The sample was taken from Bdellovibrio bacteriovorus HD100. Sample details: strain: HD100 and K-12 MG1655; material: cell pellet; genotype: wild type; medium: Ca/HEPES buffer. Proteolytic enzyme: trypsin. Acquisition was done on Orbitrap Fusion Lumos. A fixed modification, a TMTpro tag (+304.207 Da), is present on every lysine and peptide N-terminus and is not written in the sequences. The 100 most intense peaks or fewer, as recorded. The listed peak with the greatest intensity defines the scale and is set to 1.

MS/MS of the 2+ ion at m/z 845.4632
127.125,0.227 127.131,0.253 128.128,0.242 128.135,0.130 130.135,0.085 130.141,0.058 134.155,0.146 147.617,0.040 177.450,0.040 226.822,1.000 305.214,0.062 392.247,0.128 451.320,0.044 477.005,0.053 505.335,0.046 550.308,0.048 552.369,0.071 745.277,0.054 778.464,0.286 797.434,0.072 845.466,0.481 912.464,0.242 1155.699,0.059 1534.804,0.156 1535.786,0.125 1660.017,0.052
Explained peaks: y1 +K = 451.320, y2 +T = 552.369, y4 +PE = 778.464, b1 +S = 392.247, b2 +I = 505.335, b4 +YE = 797.434, b5 +D = 912.464, prec++ = 845.466, cleaved tag = 305.214, tag reporter = 127.125, tag reporter = 127.131, tag reporter = 128.128, tag reporter = 128.135, tag reporter = 130.135, tag reporter = 130.141, tag reporter = 134.155
Putative peptide: SIYEDPETK
Estimated probability: 99%
Alternatives: n/a
Modified residues: only the fixed ones
Chemical formula: C63[13C]14H122N12[15N]4O25
Calculated mass: 1688.9118 Da
Intensity explained: 61%
Backbone bonds with an ion: 6 of 8
Source protein: Uncharacterized protein (Bd2922, Q6MJ61)
Neutral mass: 1688.912 Da
Stretches of unproven order: Y3-E4, P6-E7